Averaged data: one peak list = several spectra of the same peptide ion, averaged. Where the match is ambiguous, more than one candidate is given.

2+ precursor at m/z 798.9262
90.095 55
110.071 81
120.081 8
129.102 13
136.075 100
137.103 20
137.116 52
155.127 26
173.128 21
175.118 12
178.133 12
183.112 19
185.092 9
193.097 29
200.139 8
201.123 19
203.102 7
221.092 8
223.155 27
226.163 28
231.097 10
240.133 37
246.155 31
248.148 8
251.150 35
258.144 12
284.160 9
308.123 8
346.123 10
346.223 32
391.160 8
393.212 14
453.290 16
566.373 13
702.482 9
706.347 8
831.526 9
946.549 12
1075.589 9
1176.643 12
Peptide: LSGYTEDEK[+8.0142]LNIAK[+8.0142]
Probability correct: 0.99
Modified residues: a heavy SILAC label on K9 and a heavy SILAC label on K14
Molecular formula: C57[13C]12H113N13[15N]4O25
Monoisotopic mass: 1595.8378 Da
Cleavages seen: 11 of 13
From protein: Lon protease (lon, P0A9M0)
Protein positions: 490-503
Species: Escherichia coli
Assigned peaks:
155.127  y1 +K[+8.0142]
226.163  y2 +A
453.290  y4 +NI
566.373  y5 +L
702.482  y6 +K[+8.0142]
831.526  y7 +E
946.549  y8 +D
1075.589  y9 +E
1176.643  y10 +T
201.123  b2 +LS
258.144  b3 +G
137.116  y1-H2O
183.112  b2-H2O
240.133  b3-H2O
173.128  a2
308.123  internal SGY
346.123  internal TED
136.075  immonium Y

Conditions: Material from Escherichia coli was analysed. Fragmentation was carried out by HCD.